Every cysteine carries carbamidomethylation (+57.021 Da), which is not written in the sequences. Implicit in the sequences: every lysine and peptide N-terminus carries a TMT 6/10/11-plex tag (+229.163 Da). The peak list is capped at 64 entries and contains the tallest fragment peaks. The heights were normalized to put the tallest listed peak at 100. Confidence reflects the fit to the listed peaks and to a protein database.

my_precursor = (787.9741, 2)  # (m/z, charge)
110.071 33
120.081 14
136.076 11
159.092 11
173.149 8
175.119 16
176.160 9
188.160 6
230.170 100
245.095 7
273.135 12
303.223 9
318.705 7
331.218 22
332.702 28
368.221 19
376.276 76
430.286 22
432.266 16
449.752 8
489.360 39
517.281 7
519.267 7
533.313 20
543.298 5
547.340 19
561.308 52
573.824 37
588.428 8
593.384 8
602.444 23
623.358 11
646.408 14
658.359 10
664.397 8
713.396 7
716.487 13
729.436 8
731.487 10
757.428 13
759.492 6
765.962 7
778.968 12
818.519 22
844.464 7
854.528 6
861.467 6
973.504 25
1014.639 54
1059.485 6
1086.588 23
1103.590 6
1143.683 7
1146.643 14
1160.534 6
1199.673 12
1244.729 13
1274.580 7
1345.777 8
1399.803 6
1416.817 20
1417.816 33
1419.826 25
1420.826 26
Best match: TTEPVSELLK 0.99
Elemental formula: C65[13C]8H125N13[15N]2O22
Calculated mass: 1573.9333 Da
Precursor error: +0.2 ppm
Intensity explained: 52%
Bond coverage: 9 of 9
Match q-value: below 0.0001
Protein match: Cathepsin D (Ctsd, P18242)
Protein positions: 63-72
Precursor neutral mass: 1573.934 Da
Residues the ladder does not order: none
Marked peaks: y(1) 376.28 | y(2) 489.36 | y(3) 602.44 | y(4) 731.49 | y(5) 818.52 | y(7) 1014.64 | y(8) 1143.68 | y(9) 1244.73 | b(1) 331.22 | b(2) 432.27 | b(3) 561.31 | b(4) 658.36 | b(5) 757.43 | b(6) 844.46 | b(7) 973.50 | b(8) 1086.59 | b(9) 1199.67 | b(3)-H2O 543.30 | a(1) 303.22 | a(3) 533.31 | a(5) 729.44 | precursor-H2O^2 778.97 | tag ion 230.17

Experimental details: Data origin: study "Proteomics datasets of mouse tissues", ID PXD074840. The biological source of the sample is Mus musculus. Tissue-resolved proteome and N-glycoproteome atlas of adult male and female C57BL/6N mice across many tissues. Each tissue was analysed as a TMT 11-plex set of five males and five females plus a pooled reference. The digest was prepared with trypsin. The mass spectrometer used was Orbitrap Exploris 240, with HCD as the fragmentation method.